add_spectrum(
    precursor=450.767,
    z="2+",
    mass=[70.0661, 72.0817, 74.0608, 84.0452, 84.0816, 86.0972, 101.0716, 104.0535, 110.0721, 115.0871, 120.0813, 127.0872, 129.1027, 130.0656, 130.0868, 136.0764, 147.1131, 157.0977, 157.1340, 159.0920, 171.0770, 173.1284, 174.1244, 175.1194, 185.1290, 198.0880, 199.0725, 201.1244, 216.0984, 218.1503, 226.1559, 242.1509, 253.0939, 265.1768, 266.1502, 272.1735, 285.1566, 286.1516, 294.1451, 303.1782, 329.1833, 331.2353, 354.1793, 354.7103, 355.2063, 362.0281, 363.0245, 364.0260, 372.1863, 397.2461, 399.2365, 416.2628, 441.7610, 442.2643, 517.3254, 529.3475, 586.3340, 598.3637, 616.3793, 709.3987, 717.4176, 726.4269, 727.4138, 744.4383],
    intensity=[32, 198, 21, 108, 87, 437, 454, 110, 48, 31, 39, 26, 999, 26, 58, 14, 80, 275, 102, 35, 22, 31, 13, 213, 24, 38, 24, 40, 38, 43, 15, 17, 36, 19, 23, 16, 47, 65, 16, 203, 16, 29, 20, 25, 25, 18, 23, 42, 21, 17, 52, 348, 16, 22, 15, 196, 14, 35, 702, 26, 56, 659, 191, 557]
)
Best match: GVQSLLQR (0.99)
Mods: none
Intensity explained: 74%
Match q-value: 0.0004
Organism: Enterobacter cloacae
Observed mass: 899.519 Da
Order not shown by the fragments: G1-V2
Fragment assignments: imm(V) (72.0817); imm(Q-NH3) (84.0452); imm(L/I) (86.0972); imm(Q) (101.0716); a2 (129.1027); b2 (157.0977); internal SL-CO (173.1284); y1 (175.1194); internal QS-H2O (198.0880); internal SL (201.1244); internal QS (216.0984); internal LQ (242.1509); y4++ (265.1768); b3 (285.1566); y2-NH3 (286.1516); y2 (303.1782); internal QSL (329.1833); b4-H2O (354.1793); b4 (372.1863); y3-NH3 (399.2365); y3 (416.2628); parent-H2O++ (441.7610); internal QSLL (442.2643); y4 (529.3475); b6 (598.3637); y5 (616.3793); y6-NH3 (727.4138); y6 (744.4383)

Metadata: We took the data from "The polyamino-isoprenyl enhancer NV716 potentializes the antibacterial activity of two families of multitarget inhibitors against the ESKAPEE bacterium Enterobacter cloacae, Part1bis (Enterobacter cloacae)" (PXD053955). The material is from Enterobacter cloacae. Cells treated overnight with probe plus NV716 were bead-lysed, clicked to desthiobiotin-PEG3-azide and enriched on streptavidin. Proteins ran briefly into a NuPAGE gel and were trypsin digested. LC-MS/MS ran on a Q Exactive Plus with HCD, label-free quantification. Experimental condition: strain: ATCC 23355; material: cell lysate; extract: streptavidin enrichment of click-labelled proteins. The enzyme used for digestion was trypsin. Mass spectrometer used: Q Exactive Plus. Fragment m/z values are singly charged equivalents where a charge could be assigned, and as recorded otherwise.